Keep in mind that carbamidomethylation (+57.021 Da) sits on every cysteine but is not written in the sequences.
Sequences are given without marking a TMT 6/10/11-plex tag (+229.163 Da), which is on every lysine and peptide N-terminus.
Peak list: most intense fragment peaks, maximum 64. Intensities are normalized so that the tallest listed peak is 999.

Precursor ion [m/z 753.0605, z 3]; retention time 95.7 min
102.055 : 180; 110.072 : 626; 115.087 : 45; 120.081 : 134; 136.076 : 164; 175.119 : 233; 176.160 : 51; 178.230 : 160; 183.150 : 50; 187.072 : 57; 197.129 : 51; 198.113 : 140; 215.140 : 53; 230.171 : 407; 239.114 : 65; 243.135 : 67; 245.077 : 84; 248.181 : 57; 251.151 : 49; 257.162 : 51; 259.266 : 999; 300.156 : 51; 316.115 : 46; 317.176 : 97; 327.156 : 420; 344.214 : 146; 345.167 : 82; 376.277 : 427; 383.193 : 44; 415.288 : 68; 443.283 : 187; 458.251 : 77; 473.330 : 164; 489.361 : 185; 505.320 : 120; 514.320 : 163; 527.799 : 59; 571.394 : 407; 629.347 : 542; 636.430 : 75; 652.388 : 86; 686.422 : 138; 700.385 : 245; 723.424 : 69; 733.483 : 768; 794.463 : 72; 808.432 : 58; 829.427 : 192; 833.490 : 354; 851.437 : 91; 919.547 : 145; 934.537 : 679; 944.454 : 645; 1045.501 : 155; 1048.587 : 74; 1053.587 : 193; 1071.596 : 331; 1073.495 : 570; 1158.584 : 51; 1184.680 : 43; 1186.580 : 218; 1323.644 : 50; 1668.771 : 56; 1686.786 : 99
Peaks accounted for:
175.119: y1
571.394: y5
686.422: y6
833.490: y7
934.537: y8
1071.596: y9
1184.680: y10
344.214: b1
443.283: b2
514.320: b3
629.347: b4
700.385: b5
829.427: b6
944.454: b7
1073.495: b8
1186.580: b9
1323.644: b10
1686.786: b13
257.162: y2-NH3
1053.587: y9-H2O
1668.771: b13-H2O
415.288: a2
1045.501: a8
1158.584: a9
187.072: int(AD)
215.140: int(EL-CO)
239.114: int(HT)
243.135: int(EL)
245.077: int(ED)
251.151: int(LH)
300.156: int(DAL)
316.115: int(DAE)
102.055: Imm-E
110.072: Imm-H
120.081: Imm-F
230.171: whole tag
Candidate: NVADAEDELHTFDALLVR (prob. 0.99)
Molecular formula: C96[13C]4H158N25[15N]O33
Monoisotopic mass: 2256.1589 Da
Precursor error: +0.3 ppm
Bond coverage: 14 of 17
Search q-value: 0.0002
Source protein: D-3-phosphoglycerate dehydrogenase (serA, P35136)
Location: 30-47
Organism: Bacillus subtilis
Neutral mass: 2256.160 Da
Order taken from the database: A14-V17

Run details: Material from Bacillus subtilis PY79 was analysed. The sample: strain: PY79; material: mature spores; extract: high pH reversed-phase peptide fraction; fraction: 2. Protease: trypsin. Run on Orbitrap Fusion.